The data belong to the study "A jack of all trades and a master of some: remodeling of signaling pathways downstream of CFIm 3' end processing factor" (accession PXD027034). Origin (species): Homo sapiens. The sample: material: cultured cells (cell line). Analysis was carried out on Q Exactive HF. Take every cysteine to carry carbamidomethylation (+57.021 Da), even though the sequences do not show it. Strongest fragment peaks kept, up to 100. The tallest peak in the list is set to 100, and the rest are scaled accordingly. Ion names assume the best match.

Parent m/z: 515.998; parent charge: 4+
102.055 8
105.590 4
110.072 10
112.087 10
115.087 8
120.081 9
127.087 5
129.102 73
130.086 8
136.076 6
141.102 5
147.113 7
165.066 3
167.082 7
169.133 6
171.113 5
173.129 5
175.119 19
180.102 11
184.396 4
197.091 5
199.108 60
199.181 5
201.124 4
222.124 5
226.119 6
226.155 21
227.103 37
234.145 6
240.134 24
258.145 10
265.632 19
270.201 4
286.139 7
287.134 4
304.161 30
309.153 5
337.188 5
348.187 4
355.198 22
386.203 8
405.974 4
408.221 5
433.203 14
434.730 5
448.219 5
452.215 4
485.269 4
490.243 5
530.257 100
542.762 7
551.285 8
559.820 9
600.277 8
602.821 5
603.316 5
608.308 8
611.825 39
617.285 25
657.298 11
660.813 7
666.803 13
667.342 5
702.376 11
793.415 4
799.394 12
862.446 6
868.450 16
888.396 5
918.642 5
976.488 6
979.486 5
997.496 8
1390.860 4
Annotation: none
Rank 1: unassigned